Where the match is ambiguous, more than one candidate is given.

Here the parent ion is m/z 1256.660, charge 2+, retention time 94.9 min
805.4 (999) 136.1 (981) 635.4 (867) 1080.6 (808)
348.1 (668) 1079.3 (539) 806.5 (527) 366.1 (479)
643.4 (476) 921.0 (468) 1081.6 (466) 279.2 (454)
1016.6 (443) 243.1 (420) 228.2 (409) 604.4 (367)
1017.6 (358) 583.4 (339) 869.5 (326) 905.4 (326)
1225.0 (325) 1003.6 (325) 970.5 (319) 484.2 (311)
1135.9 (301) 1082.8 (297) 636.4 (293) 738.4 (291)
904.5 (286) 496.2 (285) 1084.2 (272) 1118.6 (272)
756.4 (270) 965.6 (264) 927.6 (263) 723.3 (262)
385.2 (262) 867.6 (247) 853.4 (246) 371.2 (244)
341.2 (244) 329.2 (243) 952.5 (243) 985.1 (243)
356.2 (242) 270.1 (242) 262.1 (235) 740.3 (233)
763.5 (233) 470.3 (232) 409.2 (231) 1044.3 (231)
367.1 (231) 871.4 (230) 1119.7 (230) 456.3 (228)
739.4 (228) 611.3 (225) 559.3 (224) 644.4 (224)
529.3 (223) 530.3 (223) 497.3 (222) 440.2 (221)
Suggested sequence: ELLAGVATNTAYLDGLM[Oxidation]KPYLSR
Probability correct: 0.90
Calculated monoisotopic mass: 2511.3043 Da
Bond coverage: 10 of 22
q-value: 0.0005
Observed mass: 2511.305 Da
Order not fixed by the main ion series: E1-L2, A4-G5, A7-N9, A11-D14, G15-M17, P19-L21, S22-R23
Peaks accounted for:
m/z 136.1: imm. Y
m/z 243.1: b2
m/z 262.1: y2
m/z 356.2: b3
m/z 409.2: b4-18
m/z 456.3: a5
m/z 484.2: b5
m/z 583.4: b6
m/z 635.4: y5
m/z 763.5: y6
m/z 869.5: b9
m/z 952.5: b10-18
m/z 965.6: y17^2
m/z 970.5: b10
m/z 1079.3: y20^2
m/z 1080.6: y9
m/z 1081.6: y9 13C
m/z 1135.9: y21^2

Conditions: The enzyme used for digestion was trypsin. Setup: Orbitrap Fusion, HCD. The fragment scans are low resolution (about ±0.5 m/z).